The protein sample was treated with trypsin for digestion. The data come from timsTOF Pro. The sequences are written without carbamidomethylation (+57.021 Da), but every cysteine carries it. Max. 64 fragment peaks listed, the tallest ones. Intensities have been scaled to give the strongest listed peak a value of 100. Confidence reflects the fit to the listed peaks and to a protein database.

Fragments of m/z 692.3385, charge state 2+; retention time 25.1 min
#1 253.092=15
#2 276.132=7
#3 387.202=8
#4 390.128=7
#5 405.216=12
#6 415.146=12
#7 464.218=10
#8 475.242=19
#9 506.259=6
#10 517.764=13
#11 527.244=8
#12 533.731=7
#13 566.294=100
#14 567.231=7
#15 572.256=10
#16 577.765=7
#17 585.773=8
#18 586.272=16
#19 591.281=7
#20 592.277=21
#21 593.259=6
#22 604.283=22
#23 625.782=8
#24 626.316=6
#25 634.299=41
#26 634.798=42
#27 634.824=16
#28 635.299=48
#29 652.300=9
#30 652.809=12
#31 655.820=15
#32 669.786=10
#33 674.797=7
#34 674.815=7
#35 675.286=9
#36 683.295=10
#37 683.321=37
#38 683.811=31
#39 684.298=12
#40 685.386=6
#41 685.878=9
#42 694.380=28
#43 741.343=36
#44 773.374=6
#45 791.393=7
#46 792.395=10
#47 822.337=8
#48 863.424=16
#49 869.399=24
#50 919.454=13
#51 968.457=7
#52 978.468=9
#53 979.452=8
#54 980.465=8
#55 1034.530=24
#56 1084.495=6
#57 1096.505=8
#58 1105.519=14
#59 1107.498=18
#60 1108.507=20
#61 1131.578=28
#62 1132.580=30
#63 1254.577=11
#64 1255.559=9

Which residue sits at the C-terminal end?
Arginine, written R.

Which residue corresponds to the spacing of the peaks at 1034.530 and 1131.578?
Gap 97.048: proline (P), residue mass 97.053.

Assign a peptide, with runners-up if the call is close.
DHPPQDATFVTR, good

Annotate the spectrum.
253.092 is b2; 405.216 is y7++; 517.764 is y9++; 566.294 is y10++; 626.316 is y11-NH3++; 634.824 is y11++; 683.321 is p-H2O++; 694.380 is y6; 791.393 is y7-H2O; 792.395 is y7-NH3; 919.454 is y8-H2O; 1034.530 is y9; 1108.507 is b10; 1131.578 is y10; 1132.580 is y10 iso1
Likely also present: KFEDATVQADMK, 2+, precursor 691.84. Ions: 464.218 is y4; 591.281 is b5; 592.277 is y5; 863.424 is y8; 1105.519 is b10; 1107.498 is y10